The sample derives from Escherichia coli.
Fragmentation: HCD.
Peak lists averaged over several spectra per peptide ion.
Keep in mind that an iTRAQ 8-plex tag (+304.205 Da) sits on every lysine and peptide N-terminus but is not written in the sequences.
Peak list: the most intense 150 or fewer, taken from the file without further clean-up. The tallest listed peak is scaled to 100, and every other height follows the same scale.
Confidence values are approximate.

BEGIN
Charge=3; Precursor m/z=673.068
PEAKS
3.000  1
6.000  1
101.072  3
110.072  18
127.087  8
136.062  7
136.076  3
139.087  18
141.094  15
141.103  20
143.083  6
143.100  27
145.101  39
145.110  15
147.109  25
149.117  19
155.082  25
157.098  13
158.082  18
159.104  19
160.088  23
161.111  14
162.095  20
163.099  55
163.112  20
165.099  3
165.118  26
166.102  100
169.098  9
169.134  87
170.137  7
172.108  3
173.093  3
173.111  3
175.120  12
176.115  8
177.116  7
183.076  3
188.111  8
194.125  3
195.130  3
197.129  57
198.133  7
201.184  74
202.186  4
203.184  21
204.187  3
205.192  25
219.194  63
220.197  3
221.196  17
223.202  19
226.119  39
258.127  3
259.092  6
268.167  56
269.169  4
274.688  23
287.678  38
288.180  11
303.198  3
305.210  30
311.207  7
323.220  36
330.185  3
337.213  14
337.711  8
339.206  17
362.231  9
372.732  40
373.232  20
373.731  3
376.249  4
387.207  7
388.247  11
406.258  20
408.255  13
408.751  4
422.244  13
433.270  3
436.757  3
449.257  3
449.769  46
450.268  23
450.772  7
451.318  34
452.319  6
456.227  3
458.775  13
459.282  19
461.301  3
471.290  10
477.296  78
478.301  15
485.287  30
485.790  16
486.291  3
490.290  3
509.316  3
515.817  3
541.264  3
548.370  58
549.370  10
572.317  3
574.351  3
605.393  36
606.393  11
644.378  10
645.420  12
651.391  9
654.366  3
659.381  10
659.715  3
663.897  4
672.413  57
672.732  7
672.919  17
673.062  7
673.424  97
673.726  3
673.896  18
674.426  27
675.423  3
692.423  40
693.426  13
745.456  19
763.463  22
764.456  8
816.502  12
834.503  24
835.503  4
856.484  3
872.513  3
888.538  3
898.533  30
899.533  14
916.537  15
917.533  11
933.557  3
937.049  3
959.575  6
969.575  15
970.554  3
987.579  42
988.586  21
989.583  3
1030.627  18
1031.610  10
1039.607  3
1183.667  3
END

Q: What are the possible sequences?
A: TAPVAATAPVAASGPK [very high]

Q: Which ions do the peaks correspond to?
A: {"268.167": "APV internal", "269.169": "APV internal iso1", "274.688": "y2++", "303.198": "y3++", "305.210": "tag ion", "339.206": "APVA internal", "406.258": "b1", "408.751": "y6-H2O++", "451.318": "y1", "452.319": "y1 iso1", "458.775": "y7-NH3++", "459.282": "b2-H2O", "477.296": "b2", "478.301": "b2 iso1", "515.817": "y8++", "548.370": "y2", "549.370": "y2 iso1", "574.351": "b3", "605.393": "y3", "606.393": "y3 iso1", "663.897": "y12-H2O++", "673.062": "prec+++", "692.423": "y4", "693.426": "y4 iso1", "745.456": "y5-H2O", "763.463": "y5", "764.456": "y5 iso1", "816.502": "y6-H2O", "834.503": "y6", "835.503": "y6 iso1", "888.538": "a7", "898.533": "b7-H2O", "899.533": "b7-H2O iso1", "916.537": "b7", "917.533": "b7 iso1", "933.557": "y7", "959.575": "a8", "969.575": "b8-H2O", "987.579": "b8", "988.586": "b8 iso1", "989.583": "b8 iso2", "1030.627": "y8"}

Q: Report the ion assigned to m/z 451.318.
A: m/z: 451.318 | Ion: y1 | Description: the last residue (K), charge 1+

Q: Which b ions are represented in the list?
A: b1, b2, b3, b7 and b8.

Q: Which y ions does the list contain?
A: y1, y2, y3, y4, y5, y6, y7 and y8.

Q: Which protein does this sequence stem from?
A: PTS system fructose-specific EIIB'BC component (fruA, P20966), residues 89 to 104.